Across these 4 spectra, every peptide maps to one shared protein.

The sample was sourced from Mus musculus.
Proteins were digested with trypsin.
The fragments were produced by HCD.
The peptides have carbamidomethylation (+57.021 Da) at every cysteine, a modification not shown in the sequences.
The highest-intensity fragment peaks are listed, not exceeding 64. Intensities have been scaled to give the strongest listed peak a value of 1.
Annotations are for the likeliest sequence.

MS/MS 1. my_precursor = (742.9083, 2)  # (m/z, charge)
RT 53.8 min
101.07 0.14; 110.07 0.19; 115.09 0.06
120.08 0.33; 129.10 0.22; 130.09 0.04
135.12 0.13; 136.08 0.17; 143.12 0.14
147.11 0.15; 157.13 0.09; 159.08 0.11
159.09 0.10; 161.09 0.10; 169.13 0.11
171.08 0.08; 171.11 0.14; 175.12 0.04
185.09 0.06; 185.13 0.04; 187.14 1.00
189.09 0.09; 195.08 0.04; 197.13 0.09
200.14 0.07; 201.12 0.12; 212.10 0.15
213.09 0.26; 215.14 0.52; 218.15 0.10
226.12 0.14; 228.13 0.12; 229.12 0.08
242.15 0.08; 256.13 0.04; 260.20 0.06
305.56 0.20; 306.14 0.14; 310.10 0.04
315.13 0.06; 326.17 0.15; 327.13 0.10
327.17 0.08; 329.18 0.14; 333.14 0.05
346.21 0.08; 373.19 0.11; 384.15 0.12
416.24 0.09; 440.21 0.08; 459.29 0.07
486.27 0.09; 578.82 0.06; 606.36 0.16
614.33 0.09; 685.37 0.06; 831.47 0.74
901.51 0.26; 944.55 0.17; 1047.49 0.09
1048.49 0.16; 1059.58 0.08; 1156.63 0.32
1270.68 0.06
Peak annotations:
147.11 y(1)+ +K
218.15 y(2)+ +A
346.21 y(3)+ +Q
459.29 y(4)+ +L
606.36 y(5)+ +F
831.47 y(7)+ +PQ
416.24 y(7)++
944.55 y(8)+ +L
1059.58 y(9)+ +D
1156.63 y(10)+ +P
578.82 y(10)++
1270.68 y(11)+ +N
215.14 b(2)+ +TL
329.18 b(3)+ +N
129.10 y(1)-H2O+
130.09 y(1)-NH3+
200.14 y(2)-H2O+
201.12 y(2)-NH3+
197.13 b(2)-H2O+
187.14 a(2)+
185.09 int(PD-CO)
212.10 int(NP)
213.09 int(PD)
226.12 int(PQ)
228.13 int(LN)
229.12 int(DL)
242.15 int(LQ)
326.17 int(PDL)
327.13 int(NPD)
373.19 int(PQF)
440.21 int(LNPD)
486.27 int(LPQF)
614.33 int(PQFLQ)
685.37 int(PQFLQA)
101.07 Imm-Q
120.08 Imm-F
Match: TLNPDLPQFLQAK
Probability correct: 99%
Not ruled out: -

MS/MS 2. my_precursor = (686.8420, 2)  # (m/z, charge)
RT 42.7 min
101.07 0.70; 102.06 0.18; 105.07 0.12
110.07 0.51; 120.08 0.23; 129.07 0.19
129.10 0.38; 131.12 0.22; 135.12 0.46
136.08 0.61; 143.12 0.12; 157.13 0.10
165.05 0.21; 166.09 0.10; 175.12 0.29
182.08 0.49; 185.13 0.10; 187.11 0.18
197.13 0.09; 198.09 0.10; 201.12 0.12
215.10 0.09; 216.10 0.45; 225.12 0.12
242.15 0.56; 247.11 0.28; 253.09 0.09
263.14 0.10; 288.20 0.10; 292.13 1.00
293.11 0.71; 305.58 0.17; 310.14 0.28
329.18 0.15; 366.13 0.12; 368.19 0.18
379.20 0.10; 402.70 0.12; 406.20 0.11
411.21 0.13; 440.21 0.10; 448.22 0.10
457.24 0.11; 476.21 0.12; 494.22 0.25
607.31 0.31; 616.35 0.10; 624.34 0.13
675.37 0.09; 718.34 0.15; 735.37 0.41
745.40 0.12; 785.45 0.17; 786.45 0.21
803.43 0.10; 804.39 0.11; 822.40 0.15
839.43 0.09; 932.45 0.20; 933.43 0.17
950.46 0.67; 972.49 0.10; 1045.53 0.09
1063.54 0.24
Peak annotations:
182.08 y(1)+ +Y
310.14 y(2)+ +Q
379.20 b(3)+ +KSY
494.22 b(4)+ +D
607.31 b(5)+ +L
735.37 b(6)+ +Q
368.19 b(6)++
822.40 b(7)+ +S
950.46 b(8)+ +Q
1063.54 b(9)+ +L
292.13 y(2)-H2O+
293.11 y(2)-NH3+
406.20 y(3)-NH3+
476.21 b(4)-H2O+
718.34 b(6)-NH3+
804.39 b(7)-H2O+
402.70 b(7)-H2O++
932.45 b(8)-H2O+
933.43 b(8)-NH3+
1045.53 b(9)-H2O+
329.18 int(LQS)
366.13 int(SYD)
457.24 int(LQSQ)
101.07 Imm-Q
136.08 Imm-Y
Match: KSYDLQSQLQY
Probability correct: 99%
Not ruled out: -

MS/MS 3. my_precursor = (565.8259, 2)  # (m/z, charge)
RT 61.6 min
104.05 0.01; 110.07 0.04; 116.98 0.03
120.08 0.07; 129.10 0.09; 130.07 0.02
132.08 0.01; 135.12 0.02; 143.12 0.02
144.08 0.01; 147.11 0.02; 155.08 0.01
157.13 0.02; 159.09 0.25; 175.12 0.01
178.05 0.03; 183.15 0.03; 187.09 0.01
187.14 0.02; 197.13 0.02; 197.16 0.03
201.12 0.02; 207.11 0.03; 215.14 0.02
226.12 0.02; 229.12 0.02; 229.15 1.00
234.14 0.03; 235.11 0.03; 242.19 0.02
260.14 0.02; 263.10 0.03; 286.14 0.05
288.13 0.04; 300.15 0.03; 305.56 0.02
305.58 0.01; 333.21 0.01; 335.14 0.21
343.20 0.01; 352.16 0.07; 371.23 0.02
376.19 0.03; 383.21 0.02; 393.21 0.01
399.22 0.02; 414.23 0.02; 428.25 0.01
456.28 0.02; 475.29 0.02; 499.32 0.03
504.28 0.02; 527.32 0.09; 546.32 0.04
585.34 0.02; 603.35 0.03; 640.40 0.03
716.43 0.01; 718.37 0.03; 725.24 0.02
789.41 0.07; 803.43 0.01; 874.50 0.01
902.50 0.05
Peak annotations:
229.15 y(2)+ +PL
263.10 b(2)+ +FD
376.19 b(3)+ +I
504.28 b(4)+ +K
603.35 b(5)+ +V
718.37 b(6)+ +D
789.41 b(7)+ +A
902.50 b(8)+ +I
585.34 b(5)-H2O+
235.11 a(2)+
874.50 a(8)+
201.12 int(DI-CO)
229.12 int(DI)
242.19 int(IK)
286.14 int(VDA)
300.15 int(DAI)
343.20 int(KVD)
399.22 int(VDAI)
414.23 int(KVDA)
456.28 int(DIKV)
120.08 Imm-F
Match: FDIKVDAIPL
Probability correct: 99%
Not ruled out: -

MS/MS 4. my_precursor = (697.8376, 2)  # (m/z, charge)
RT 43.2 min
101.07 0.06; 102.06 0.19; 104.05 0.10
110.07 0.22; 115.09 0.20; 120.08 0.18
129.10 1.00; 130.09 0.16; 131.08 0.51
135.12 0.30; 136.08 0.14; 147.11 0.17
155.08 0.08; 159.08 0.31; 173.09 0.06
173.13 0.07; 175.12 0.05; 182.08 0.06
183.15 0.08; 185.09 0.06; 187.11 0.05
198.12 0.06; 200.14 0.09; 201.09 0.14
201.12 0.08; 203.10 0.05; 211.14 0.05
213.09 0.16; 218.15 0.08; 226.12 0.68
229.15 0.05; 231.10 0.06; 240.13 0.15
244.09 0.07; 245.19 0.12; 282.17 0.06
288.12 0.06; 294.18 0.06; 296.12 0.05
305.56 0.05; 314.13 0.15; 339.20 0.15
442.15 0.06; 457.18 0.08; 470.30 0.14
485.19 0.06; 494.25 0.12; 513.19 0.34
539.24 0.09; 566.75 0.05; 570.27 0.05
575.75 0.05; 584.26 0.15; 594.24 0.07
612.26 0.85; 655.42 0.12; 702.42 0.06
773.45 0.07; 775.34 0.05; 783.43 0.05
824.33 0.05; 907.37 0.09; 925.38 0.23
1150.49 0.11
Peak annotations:
245.19 y(2)+ +IL
470.30 y(4)+ +PQ
783.43 y(7)+ +PDT
442.15 b(4)+
513.19 b(5)+ +A
612.26 b(6)+ +V
824.33 b(8)+ +PD
925.38 b(9)+ +T
1150.49 b(11)+ +PQ
575.75 b(11)++
594.24 b(6)-H2O+
907.37 b(9)-H2O+
566.75 b(11)-H2O++
485.19 a(5)+
584.26 a(6)+
296.12 int(PDT-H2O)
314.13 int(PDT)
339.20 int(PQI)
539.24 int(PDTPQ)
101.07 Imm-Q
110.07 Imm-H
Match: GSCHAVPDTPQIL
Probability correct: 99%
Not ruled out: -

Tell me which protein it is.
Nebulin (Neb, A0A571BF58).